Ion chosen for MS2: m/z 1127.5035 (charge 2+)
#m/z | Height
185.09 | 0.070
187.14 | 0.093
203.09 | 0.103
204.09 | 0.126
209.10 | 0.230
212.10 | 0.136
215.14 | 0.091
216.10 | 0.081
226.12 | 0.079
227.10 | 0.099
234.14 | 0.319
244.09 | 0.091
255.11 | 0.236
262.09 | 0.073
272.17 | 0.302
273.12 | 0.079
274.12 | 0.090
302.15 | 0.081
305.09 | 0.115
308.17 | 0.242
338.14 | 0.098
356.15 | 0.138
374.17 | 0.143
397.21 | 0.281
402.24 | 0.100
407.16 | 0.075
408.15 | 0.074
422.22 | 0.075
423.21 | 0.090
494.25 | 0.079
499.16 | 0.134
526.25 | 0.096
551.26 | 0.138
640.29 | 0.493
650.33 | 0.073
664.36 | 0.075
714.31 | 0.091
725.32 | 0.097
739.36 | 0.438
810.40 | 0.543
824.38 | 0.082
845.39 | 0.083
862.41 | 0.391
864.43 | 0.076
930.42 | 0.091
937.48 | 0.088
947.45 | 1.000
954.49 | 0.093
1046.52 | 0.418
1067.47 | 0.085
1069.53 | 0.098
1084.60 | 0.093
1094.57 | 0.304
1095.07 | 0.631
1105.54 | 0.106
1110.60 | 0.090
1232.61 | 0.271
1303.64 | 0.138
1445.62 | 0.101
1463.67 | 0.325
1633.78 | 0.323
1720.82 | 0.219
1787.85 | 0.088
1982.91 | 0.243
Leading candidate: GSQTC[Carbamidomethyl]GSLC[Carbamidomethyl]AWVHAVNEYSK
Match probability: 0.98
Competing matches: nothing close
Modified residues: carbamidomethylation on C5 and carbamidomethylation on C9; Elemental formula: C95H144N28O32S2; Monoisotopic mass: 2252.9943 Da; Precursor mass error: -0.8 ppm; Bond coverage: 14 of 19; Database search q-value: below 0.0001; Protein: Dynein heavy chain (LMXM_28_2880, E9B0B0); Protein positions: 2944-2963; Precursor neutral mass: 2252.992 Da
Ions assigned:
int HA: 209.10
int SQ: 216.10
y2: 234.14
int NE: 244.09
b3-H2O: 255.11
int TC[Carbamidomethyl]: 262.09
b3: 273.12
int LC[Carbamidomethyl]: 274.12
int C[Carbamidomethyl]GS: 305.09
int VHA: 308.17
b4-H2O: 356.15
b4: 374.17
y3: 397.21
int NEY: 407.16
int HAVN: 422.22
int WVH: 423.21
int AWVH: 494.25
y4: 526.25
y5: 640.29
y6: 739.36
y7: 810.40
y8-NH3: 930.42
y8: 947.45
y9: 1046.52
y10: 1232.61
y11: 1303.64
y12: 1463.67
y15: 1720.82

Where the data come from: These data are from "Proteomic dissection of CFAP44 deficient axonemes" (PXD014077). This one is from Leishmania mexicana MHOM/GT/2001/U1103. The digestion used trypsin. Mass spectrometer: Q Exactive. Fragmentation method: HCD.